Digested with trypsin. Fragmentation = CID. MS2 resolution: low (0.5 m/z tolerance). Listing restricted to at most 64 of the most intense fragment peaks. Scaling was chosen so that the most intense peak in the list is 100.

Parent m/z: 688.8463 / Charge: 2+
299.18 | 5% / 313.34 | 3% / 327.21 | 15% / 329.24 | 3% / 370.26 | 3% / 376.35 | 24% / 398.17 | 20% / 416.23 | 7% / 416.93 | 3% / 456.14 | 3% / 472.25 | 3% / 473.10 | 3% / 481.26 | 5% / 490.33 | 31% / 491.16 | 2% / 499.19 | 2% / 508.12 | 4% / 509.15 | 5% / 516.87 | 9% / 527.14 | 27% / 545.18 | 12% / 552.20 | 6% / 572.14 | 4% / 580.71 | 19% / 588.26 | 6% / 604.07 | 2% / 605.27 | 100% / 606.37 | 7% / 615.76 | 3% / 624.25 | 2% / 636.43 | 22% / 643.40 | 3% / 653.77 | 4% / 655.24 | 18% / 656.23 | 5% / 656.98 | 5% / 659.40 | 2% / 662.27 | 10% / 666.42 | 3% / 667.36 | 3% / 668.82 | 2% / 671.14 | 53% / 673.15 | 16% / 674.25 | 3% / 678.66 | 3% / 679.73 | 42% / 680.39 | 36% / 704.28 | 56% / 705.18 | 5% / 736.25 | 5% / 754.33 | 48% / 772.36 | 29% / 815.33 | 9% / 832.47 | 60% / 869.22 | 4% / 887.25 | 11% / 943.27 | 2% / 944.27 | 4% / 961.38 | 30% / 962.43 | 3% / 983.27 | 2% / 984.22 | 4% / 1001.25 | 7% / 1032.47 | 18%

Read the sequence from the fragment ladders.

The precursor's neutral mass is 1375.678 Da, given m/z 688.8463 and charge 2+.

In the y series, reading runs from the C-terminus and begins at water plus a proton (19.018):
y1 376.35: +357.33 = K(+229.16)
y2 490.33: +113.98 = N
y3 605.27: +114.94 = D
y4 704.28: +99.01 = V
y5 832.47: +128.19 = Q
y6 961.38: +128.91 = E
y7 1032.47: +71.09 = A
Beyond the last y ion, up to the whole peptide (MH+): 344.22 = unidentified residues

Stepping through the b ions from the N-terminus, beginning from a proton (1.007):
b? 416.23: +415.22 = unidentified residues
b? 545.18: +128.95 = E
b? 673.15: +127.97 = Q
b? 772.36: +99.21 = V
b? 887.25: +114.89 = D
b? 1001.25: +114.00 = N
How far from the last b ion to MH+ minus water? 357.42 = K(+229.16)

From these steps alone: [gap 344.22]AEQVDNK(+229.16).

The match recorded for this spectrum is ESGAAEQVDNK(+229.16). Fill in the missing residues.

344.22 = ESGA (calculated 344.133)
Calculated mass 1375.678 Da; observed 1375.678 Da.

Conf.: near certain, 99%
Peaks accounted for: b4-H2O at 327.21, y1 at 376.35, b5-H2O at 398.17, b5 at 416.23, y2 at 490.33, y2+i at 491.16, y7^2 at 516.87, b6-H2O at 527.14, b6 at 545.18, y9^2 at 580.71, y3-NH3 at 588.26, y3 at 605.27, y3+i at 606.37, b7-H2O at 655.24, b7 at 673.15, b7+i at 674.25, p-H2O^2 at 679.73, y4 at 704.28, y4+i at 705.18, b8-H2O at 754.33, b8 at 772.36, y5-NH3 at 815.33, y5 at 832.47, b9-H2O at 869.22, b9 at 887.25, y6 at 961.38, y6+i at 962.43, b10-H2O at 983.27, b10-NH3 at 984.22, b10 at 1001.25, y7 at 1032.47